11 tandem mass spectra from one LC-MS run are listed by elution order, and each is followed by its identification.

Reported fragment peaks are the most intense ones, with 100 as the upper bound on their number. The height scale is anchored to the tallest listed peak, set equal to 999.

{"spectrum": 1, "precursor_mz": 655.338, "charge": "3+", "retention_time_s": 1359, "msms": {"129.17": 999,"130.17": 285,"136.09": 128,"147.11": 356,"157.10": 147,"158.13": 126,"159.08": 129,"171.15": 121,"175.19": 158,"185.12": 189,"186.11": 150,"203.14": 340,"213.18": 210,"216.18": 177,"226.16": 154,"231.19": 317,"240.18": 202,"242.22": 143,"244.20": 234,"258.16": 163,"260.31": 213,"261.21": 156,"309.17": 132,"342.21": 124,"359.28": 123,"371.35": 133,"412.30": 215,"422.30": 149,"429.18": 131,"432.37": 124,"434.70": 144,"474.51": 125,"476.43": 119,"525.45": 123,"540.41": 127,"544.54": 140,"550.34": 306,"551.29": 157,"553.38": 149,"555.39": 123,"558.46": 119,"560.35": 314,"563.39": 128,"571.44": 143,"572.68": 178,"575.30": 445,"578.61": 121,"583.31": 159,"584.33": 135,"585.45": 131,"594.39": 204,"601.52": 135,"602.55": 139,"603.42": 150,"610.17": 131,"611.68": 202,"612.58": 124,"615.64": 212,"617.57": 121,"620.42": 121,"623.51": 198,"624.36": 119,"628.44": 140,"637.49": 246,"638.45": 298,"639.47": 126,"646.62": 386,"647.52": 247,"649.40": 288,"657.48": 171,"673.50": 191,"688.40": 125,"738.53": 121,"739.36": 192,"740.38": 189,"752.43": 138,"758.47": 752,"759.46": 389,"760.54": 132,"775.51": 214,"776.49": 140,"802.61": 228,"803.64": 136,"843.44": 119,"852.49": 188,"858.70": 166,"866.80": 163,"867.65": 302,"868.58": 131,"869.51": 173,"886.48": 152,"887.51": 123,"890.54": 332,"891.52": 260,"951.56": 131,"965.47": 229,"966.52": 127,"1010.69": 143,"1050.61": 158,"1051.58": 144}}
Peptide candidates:
1. TEEKLQESKDSLGSLGNK isolated at M+1	99%
Intensity explained: 24%; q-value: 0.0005; Organism: Exaiptasia diaphana
Annotated peaks:
129.17	y1-H2O
147.11	y1
203.14	a2
213.18	b2-H2O
231.19	b2
244.20	y2-NH3
261.21	y2
342.21	b3-H2O
553.38	y11²⁺
575.30	y6
638.45	b11²⁺
688.40	y7
738.53	y14²⁺
775.51	y8
802.61	y15²⁺
890.54	y9

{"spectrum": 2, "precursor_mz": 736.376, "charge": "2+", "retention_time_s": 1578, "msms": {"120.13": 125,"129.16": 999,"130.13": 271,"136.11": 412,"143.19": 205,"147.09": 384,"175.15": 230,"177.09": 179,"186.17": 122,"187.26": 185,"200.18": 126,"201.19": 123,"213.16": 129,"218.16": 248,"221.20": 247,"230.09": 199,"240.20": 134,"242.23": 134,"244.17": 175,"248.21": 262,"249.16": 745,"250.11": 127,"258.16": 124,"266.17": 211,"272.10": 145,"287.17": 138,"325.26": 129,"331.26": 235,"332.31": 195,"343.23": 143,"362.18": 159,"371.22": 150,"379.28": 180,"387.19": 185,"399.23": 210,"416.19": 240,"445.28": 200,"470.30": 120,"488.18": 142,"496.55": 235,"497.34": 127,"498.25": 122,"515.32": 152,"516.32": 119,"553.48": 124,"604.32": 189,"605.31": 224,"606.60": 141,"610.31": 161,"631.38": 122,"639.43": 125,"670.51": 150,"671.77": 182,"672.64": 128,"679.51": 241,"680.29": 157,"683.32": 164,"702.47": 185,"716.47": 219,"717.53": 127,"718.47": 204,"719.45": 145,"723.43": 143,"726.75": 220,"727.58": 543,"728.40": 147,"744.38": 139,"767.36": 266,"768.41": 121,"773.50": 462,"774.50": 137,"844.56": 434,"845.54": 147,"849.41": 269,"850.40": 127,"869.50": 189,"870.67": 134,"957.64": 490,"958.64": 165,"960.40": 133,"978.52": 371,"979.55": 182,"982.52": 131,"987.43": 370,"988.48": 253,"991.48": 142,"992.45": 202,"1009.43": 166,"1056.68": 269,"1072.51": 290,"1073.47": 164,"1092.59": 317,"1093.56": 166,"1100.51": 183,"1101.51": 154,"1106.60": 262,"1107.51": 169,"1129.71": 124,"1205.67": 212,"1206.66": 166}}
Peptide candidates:
1. QHLSDDETTILAK isolated at M+1	99%
Intensity explained: 22%; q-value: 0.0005
Annotated peaks:
129.16	y1-H2O
147.09	y1
200.18	y2-H2O
218.16	y2
248.21	b2-H2O
249.16	b2-NH3
266.17	b2
331.26	y3
362.18	b3-NH3
379.28	b3
1009.43	b9-H2O
1092.59	y10
1093.56	y10 13C
1205.67	y11
1206.66	y11 13C

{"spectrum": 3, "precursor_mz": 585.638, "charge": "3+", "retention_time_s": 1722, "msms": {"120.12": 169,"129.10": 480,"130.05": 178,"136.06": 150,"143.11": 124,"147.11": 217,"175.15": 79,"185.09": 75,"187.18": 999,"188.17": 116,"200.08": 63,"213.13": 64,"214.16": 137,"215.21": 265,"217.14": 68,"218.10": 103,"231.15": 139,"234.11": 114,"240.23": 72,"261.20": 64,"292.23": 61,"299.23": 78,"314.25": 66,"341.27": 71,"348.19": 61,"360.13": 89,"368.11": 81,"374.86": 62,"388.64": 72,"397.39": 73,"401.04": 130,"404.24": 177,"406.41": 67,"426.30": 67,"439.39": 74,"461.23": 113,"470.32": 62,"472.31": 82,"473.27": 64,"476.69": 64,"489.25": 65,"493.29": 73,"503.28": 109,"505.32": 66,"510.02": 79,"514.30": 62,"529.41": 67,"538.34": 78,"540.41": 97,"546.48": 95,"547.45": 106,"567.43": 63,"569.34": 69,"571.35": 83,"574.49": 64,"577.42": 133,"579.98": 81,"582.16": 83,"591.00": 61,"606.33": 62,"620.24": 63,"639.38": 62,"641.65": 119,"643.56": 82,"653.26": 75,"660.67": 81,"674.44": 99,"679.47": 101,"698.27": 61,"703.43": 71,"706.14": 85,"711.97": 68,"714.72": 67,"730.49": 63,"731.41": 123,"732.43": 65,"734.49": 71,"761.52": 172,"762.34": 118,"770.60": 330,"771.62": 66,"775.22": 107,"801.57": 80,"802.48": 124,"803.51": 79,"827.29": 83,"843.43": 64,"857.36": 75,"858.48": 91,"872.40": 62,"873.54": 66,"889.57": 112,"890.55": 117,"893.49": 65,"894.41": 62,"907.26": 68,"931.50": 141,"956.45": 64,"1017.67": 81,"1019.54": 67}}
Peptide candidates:
1. TLEETYKNTNVNLSK isolated at M+1	99%
Intensity explained: 33%; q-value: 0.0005; Organism: Exaiptasia diaphana
Annotated peaks:
129.10	y1-H2O
136.06	Imm-Y
147.11	y1
187.18	a2
215.21	b2
217.14	y2-NH3
231.15	y4²⁺
234.11	y2
461.23	y4
591.00	y10²⁺
641.65	y11²⁺
674.44	y6
706.14	y12²⁺
770.60	y13²⁺
889.57	y8
1017.67	y9

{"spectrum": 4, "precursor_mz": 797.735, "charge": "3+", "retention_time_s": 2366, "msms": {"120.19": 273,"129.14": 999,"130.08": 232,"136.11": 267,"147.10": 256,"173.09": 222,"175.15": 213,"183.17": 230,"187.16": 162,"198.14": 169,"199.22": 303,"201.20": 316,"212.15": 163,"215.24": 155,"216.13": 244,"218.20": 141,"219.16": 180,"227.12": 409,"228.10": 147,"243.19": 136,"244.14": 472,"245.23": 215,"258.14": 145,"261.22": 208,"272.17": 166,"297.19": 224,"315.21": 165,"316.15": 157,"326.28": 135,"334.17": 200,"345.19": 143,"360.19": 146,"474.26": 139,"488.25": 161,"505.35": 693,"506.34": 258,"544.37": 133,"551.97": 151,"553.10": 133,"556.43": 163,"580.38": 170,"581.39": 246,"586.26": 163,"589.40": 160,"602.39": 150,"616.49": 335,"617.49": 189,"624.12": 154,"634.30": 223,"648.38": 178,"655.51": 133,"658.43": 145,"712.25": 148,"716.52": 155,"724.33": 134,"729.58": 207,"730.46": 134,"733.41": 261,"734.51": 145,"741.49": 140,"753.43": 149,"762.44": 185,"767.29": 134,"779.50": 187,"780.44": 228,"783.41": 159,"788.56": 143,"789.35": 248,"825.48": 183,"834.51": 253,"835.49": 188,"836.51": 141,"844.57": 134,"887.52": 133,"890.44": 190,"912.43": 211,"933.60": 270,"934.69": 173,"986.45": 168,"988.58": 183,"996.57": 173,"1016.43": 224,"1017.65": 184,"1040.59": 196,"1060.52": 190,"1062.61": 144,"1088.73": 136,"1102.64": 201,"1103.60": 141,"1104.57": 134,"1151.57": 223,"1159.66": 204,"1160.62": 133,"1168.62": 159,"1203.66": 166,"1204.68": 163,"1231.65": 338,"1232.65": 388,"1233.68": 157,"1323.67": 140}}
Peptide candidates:
1. SKFERPVEEEPEVTVEPFNK isolated at M+1	99%
Intensity explained: 40%; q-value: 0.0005; Organism: Exaiptasia diaphana
Annotated peaks:
120.19	Imm-F
129.14	y1-H2O
147.10	y1
198.14	b2-H2O
199.22	b2-NH3
216.13	b2
243.19	y2-H2O
244.14	y2-NH3
261.22	y2
345.19	b3-H2O
474.26	b4-H2O
488.25	y4-NH3
505.35	y4
506.34	y4 13C
551.97	b9²⁺
580.38	y10²⁺
616.49	b10²⁺
634.30	y5
648.38	b5
729.58	b12²⁺
733.41	y6
734.51	y6 13C
834.51	y7
844.57	b7
933.60	y8
934.69	y8 13C
1062.61	y9
1102.64	b9
1103.60	b9 13C
1159.66	y10
1160.62	y10 13C
1231.65	b10

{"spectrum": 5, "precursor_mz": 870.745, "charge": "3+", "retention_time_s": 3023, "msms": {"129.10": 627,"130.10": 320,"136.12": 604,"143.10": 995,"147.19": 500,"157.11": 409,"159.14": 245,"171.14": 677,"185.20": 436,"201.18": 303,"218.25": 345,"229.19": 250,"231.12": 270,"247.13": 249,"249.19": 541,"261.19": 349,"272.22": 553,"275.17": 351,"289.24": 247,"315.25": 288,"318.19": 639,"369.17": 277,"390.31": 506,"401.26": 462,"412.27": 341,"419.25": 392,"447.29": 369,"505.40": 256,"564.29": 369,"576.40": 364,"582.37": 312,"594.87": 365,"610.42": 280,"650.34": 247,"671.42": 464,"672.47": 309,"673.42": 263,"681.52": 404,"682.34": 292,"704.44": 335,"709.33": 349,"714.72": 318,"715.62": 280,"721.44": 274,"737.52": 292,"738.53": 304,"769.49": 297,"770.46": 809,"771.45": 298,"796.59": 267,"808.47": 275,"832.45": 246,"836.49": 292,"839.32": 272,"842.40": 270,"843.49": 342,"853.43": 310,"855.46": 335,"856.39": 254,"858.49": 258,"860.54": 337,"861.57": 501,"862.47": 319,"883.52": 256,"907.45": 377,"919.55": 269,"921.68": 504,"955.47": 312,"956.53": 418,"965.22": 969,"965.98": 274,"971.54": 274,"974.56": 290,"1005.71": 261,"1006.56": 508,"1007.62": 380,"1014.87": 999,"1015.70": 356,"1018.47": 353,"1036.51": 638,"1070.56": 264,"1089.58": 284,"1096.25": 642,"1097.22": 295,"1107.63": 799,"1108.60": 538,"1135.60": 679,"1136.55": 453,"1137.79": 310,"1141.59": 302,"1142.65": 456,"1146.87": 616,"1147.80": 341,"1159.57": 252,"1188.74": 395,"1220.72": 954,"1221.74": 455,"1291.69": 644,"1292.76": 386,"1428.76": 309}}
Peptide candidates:
1. AVM[+15.9949]TYVSSYYHALTSSQQADTAAK isolated at M+1	99%
Intensity explained: 43%; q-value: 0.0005; Organism: Exaiptasia diaphana
Annotated peaks:
136.12	Imm-Y
143.10	a2
147.19	y1
171.14	b2
218.25	y2
289.24	y3
318.19	b3
390.31	y4
401.26	b4-H2O
419.25	b4
505.40	y5
576.40	y6
582.37	b5
704.44	y7
796.59	y15²⁺
832.45	y8
855.46	b8
919.55	y9
921.68	y17²⁺
965.22	y18²⁺
1005.71	y19-H2O²⁺
1006.56	y10
1007.62	y10 13C
1014.87	y19²⁺
1018.47	b9
1089.58	y11-H2O
1096.25	y20²⁺
1107.63	y11
1108.60	y11 13C
1146.87	y21²⁺
1220.72	y12
1221.74	y12 13C
1291.69	y13
1292.76	y13 13C
1428.76	y14

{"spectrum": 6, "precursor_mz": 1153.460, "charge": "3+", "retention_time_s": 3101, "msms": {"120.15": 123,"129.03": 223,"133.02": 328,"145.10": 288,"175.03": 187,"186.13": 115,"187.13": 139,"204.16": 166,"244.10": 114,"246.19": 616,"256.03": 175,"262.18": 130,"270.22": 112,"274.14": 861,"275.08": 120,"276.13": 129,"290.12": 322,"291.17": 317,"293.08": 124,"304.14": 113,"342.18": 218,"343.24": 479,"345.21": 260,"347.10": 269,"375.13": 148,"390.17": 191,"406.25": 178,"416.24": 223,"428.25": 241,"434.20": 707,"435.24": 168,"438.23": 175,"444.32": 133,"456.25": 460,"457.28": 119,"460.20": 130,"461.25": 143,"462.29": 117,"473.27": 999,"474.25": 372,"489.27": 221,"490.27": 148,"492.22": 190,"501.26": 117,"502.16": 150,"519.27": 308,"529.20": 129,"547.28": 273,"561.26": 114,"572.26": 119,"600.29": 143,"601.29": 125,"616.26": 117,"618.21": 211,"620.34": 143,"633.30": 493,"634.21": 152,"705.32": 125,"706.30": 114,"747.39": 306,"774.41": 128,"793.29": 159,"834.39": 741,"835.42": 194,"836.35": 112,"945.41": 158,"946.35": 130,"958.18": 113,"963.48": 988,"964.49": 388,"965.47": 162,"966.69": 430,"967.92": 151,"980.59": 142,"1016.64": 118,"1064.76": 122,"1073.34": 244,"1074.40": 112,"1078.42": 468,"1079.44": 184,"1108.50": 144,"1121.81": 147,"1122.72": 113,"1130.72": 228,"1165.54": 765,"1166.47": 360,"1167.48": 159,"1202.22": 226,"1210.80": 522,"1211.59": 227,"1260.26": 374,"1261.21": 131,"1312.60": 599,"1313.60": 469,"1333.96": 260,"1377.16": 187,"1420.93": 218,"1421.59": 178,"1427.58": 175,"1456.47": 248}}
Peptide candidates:
1. SGEC[+57.0215]IASSFVC[+57.0215]DNVKDC[+57.0215]TDFSDESNC[+57.0215]PNSR isolated at M+1	90%
2. SGEC[+57.0215]IASSFVC[+57.0215]DN[+0.9840]VKDC[+57.0215]TDFSDESNC[+57.0215]PNSR	5%
Intensity explained: 58%; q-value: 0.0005; Organism: Exaiptasia diaphana
Annotated peaks for the first candidate:
120.15	Imm-F
145.10	b2
175.03	y1
246.19	a3
262.18	y2
274.14	b3
434.20	b4
435.24	b4 13C
456.25	y4-NH3
457.28	y4-NH3 13C
473.27	y4
474.25	y4 13C
547.28	b5
600.29	b6-H2O
616.26	y5-NH3
618.21	b6
633.30	y5
634.21	y5 13C
705.32	b7
747.39	y6
774.41	b8-H2O
834.39	y7
835.42	y7 13C
945.41	y8-H2O
963.48	y8
964.49	y8 13C
966.69	y16²⁺
1073.34	b19²⁺ or y18²⁺
1078.42	y9
1079.44	y9 13C
1130.72	y19²⁺
1165.54	y10
1166.47	y10 13C
1210.80	y20²⁺
1260.26	y21²⁺
1312.60	y11
1377.16	y23²⁺
1420.93	y24²⁺
1427.58	y12 or b13
1456.47	y25²⁺

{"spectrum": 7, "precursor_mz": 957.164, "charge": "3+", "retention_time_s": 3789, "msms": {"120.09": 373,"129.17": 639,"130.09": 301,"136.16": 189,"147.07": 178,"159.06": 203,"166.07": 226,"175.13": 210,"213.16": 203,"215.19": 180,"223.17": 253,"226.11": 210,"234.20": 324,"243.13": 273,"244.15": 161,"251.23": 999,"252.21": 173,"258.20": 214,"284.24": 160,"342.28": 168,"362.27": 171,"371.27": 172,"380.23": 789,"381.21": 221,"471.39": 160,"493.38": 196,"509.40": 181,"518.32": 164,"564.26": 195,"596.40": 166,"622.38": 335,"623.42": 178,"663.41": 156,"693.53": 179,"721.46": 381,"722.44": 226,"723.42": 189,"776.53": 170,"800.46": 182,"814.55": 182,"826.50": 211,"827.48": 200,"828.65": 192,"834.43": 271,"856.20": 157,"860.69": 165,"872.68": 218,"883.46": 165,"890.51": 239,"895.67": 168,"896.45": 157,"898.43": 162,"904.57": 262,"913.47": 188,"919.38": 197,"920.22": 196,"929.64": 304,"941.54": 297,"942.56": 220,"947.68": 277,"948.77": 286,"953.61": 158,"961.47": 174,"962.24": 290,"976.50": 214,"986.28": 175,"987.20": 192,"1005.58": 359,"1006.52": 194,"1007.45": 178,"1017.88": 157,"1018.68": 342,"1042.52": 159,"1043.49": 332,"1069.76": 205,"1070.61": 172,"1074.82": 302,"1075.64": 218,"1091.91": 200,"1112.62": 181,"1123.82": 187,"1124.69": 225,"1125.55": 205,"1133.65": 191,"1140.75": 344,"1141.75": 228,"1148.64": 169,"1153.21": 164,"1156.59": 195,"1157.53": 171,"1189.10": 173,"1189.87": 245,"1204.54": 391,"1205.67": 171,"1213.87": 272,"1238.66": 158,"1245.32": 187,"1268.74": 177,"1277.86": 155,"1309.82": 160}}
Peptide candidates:
1. LHELEVLLNSSNDSIAKDNLVEM[+15.9949]LR isolated at M+1	99%
Intensity explained: 36%; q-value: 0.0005; Organism: Exaiptasia diaphana
Annotated peaks:
175.13	y1
223.17	a2
251.23	b2
362.27	b3-H2O
380.23	b3
381.21	b3 13C
493.38	b4
564.26	y4
622.38	b5
623.42	b5 13C
663.41	y5
721.46	b6
722.44	b6 13C
776.53	y6
834.43	b7
890.51	y7
904.57	y16²⁺
929.64	b8-H2O
947.68	b8
961.47	y17²⁺
1005.58	y8
1006.52	y8 13C
1074.82	y19²⁺
1133.65	y9
1148.64	b10
1153.21	b21²⁺
1204.54	y10
1205.67	y10 13C
1245.32	y22²⁺
1309.82	y23²⁺

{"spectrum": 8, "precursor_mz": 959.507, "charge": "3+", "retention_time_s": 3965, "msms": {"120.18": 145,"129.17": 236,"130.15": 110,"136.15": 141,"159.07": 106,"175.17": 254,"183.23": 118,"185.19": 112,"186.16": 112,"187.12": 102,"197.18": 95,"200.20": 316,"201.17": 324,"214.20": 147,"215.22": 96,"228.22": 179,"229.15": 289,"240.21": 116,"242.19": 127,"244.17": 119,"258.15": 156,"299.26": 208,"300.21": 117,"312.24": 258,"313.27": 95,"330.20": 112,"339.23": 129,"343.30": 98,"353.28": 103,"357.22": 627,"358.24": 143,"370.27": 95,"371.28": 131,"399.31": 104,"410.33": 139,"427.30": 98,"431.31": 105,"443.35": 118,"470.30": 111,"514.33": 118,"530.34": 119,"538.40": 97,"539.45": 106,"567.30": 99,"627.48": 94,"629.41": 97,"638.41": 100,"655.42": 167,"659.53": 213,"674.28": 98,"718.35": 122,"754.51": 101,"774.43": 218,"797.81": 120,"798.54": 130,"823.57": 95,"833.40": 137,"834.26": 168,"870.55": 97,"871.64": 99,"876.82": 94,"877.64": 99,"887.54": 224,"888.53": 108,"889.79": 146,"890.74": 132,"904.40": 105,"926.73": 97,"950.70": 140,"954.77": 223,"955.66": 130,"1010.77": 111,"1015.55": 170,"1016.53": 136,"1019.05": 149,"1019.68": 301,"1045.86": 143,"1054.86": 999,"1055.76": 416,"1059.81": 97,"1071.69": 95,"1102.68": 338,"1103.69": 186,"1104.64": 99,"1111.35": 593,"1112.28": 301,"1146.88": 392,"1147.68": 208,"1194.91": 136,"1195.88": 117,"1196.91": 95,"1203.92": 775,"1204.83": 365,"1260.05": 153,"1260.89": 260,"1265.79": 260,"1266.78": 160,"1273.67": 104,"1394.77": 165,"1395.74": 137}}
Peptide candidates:
1. VEQINAIAEELASLEYSKIDEVQKR isolated at M+1	99%
Intensity explained: 47%; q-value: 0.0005; Organism: Exaiptasia diaphana
Annotated peaks:
136.15	Imm-Y
175.17	y1
201.17	a2
229.15	b2
330.20	y5²⁺
339.23	b3-H2O
357.22	b3
358.24	b3 13C
431.31	y3
470.30	b4
530.34	y4
567.30	b5-NH3
655.42	b6
659.53	y5
754.51	y12²⁺
774.43	y6
833.40	y14²⁺
870.55	y7-NH3
887.54	y7
888.53	y7 13C
954.77	y16²⁺
1015.55	y8
1016.53	y8 13C
1019.05	y17²⁺
1054.86	y18²⁺
1102.68	y9
1103.69	y9 13C
1111.35	y19²⁺
1146.88	y20²⁺
1203.92	y21²⁺
1265.79	y10
1266.78	y10 13C
1394.77	y11
1395.74	y11 13C

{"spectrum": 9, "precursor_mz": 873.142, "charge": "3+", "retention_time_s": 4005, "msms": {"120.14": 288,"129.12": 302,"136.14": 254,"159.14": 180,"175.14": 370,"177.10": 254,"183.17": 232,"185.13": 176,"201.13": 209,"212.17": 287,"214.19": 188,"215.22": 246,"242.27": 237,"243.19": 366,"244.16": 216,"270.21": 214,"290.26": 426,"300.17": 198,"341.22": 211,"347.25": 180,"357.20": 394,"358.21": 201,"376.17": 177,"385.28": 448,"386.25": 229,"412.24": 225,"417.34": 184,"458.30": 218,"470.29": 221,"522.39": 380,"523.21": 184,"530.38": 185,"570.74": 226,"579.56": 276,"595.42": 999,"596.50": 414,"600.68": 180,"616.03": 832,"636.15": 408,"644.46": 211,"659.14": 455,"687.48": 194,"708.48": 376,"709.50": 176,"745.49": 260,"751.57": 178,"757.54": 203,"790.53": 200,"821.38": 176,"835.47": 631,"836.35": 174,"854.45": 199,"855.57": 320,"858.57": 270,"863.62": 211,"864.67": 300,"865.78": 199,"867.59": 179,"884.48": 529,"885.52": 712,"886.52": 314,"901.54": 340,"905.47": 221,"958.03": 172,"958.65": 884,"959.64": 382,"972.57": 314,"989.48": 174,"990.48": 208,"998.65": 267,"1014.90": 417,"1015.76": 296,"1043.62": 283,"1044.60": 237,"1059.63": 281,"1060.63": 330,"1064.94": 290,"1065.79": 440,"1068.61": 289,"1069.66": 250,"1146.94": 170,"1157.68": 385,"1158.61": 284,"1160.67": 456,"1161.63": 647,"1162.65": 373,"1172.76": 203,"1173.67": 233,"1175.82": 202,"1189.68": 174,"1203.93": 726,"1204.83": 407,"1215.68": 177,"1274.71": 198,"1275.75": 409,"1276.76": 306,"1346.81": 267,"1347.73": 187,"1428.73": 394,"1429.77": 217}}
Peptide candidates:
1. RLPGGYTLNANLADTTSYLPIPLR isolated at M+1	98%
Intensity explained: 35%; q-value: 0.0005; Organism: Exaiptasia diaphana
Annotated peaks:
129.12	a1
136.14	Imm-Y
175.14	y1
242.27	a2
270.21	b2
385.28	y3
522.39	b10²⁺
530.38	y9²⁺
579.56	b11²⁺
595.42	y5
596.50	y5 13C
636.15	b12²⁺
644.46	b6
708.48	y6
709.50	y6 13C
745.49	b7
858.57	b8
958.65	y8
959.64	y8 13C
972.57	b9
1043.62	b10
1044.60	b10 13C
1059.63	y9
1068.61	y19²⁺
1157.68	b11
1158.61	b11 13C
1160.67	y10
1275.75	y11
1276.76	y11 13C
1346.81	y12
1347.73	y12 13C

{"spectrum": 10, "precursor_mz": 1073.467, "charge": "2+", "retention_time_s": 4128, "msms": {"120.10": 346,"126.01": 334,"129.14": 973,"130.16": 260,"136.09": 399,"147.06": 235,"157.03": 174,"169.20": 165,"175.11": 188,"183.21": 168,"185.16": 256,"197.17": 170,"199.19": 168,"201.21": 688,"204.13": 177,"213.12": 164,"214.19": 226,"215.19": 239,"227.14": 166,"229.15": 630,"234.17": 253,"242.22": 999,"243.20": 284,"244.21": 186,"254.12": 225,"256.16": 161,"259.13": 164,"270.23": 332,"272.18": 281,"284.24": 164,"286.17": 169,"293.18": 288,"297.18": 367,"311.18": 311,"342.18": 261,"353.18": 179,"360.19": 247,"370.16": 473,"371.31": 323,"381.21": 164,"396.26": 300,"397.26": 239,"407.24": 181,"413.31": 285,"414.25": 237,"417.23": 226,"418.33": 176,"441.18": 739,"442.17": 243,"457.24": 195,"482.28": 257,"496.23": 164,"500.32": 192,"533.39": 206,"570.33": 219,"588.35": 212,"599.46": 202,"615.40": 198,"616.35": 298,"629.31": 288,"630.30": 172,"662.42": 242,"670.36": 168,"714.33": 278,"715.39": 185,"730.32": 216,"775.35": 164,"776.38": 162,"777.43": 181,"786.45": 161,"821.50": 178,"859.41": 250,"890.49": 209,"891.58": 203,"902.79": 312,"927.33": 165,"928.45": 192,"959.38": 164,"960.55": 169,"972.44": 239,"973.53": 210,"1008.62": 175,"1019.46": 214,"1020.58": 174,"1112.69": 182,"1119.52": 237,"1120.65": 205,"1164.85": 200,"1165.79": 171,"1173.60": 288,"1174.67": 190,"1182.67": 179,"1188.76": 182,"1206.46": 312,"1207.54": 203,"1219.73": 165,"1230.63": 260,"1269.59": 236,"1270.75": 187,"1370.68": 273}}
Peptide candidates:
1. DLLPSSYYSFLENHEC[+57.0215]GN isolated at M+1	98%
Intensity explained: 20%; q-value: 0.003; Organism: Exaiptasia diaphana
Annotated peaks:
120.10	Imm-F
136.09	Imm-Y
201.21	a2
229.15	b2
342.18	b3
616.35	y5
730.32	y6
859.41	y7
902.79	y15²⁺
972.44	y8
1119.52	y9
1120.65	y9 13C
1173.60	b10
1174.67	b10 13C
1206.46	y10
1207.54	y10 13C

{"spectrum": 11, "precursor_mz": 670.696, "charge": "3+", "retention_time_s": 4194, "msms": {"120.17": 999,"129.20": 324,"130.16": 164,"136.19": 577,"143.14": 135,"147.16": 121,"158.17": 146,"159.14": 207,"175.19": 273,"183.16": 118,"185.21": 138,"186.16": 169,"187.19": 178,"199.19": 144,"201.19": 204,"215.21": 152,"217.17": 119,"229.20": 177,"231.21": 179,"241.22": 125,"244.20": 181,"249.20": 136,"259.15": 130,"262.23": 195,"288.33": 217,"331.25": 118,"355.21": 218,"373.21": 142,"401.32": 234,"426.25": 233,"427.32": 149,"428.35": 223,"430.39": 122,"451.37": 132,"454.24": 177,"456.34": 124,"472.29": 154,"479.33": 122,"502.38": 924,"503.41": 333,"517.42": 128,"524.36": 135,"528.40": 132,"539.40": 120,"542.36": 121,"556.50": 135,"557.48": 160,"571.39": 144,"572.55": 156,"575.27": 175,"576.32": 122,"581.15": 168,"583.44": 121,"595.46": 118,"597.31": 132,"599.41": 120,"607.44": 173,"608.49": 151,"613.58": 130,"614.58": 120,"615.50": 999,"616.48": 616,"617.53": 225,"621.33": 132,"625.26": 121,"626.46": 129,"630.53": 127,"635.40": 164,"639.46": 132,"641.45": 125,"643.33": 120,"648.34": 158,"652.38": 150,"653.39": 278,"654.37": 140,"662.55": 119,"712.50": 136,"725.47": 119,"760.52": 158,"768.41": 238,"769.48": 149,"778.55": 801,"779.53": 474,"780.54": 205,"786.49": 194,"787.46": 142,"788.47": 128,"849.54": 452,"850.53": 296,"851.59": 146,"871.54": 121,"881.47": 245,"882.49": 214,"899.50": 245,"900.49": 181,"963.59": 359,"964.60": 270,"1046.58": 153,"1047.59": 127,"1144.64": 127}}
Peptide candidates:
1. EENVKADIFNAYITLLR isolated at M+1	99%
Intensity explained: 47%; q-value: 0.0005; Organism: Exaiptasia diaphana
Annotated peaks:
120.17	Imm-F
136.19	Imm-Y
158.17	y1-NH3
175.19	y1
259.15	b2
288.33	y2
355.21	b3-H2O
373.21	b3
401.32	y3
454.24	b4-H2O
472.29	b4
502.38	y4
503.41	y4 13C
615.50	y5
653.39	b6-H2O
760.52	y6-H2O or y13-H2O²⁺
768.41	b7-H2O
778.55	y6
779.53	y6 13C
786.49	b7
849.54	y7
850.53	y7 13C
881.47	b8-H2O
899.50	b8
900.49	b8 13C
963.59	y8
964.60	y8 13C
1046.58	b9
1047.59	b9 13C

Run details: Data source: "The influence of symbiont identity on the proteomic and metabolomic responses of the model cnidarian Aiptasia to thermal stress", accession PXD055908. Taxonomy: Exaiptasia diaphana. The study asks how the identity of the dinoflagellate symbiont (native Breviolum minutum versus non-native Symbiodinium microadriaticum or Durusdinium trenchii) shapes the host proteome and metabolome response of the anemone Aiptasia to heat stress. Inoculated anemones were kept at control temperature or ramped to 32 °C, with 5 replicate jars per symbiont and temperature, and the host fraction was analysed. Sample details: material: host tissue fraction (symbionts removed). Digestion enzyme: trypsin. Setup: Orbitrap Fusion Lumos, HCD. Fragment m/z values are accurate only to about 0.5.